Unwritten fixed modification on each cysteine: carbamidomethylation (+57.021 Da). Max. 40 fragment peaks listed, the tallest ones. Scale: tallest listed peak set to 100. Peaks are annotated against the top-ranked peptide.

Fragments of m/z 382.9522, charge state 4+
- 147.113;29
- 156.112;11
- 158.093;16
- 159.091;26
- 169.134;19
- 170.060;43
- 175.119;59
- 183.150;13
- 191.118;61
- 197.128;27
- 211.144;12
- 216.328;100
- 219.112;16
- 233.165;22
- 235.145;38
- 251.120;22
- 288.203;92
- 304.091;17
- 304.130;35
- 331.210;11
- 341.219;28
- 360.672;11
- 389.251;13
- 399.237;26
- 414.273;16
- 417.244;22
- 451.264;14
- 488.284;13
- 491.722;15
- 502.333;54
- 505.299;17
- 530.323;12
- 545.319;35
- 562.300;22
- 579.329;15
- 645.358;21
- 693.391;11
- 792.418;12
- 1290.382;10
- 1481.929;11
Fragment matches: 175.119 = y1, 288.203 = y2, 417.244 = y3, 530.323 = y4, 645.358 = y5, 792.418 = y6, 158.093 = y1-NH3, 399.237 = y3-H2O, 360.672 = b6-NH3^2, 491.722 = b8-NH3^2
Proposed sequence: QRVESHFDLELR - very high, 99%
PTMs: none; Calculated mass: 1527.7794 Da; Error: +0.2 ppm; Intensity explained: 27%; Backbone bonds with an ion: 6 of 11; Source protein: Pre-mRNA-processing-splicing factor 8 (PRPF8, A7Z025); Taxon: Bos taurus; Observed mass: 1527.780 Da

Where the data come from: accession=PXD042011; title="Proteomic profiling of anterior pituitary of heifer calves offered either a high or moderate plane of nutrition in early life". Biological source: Bos taurus. Sample conditions: material: anterior pituitary; time: 21 weeks of age. Peptides were generated by digestion with trypsin. Mass spectrometer: Q Exactive HF. Fragmentation method: HCD.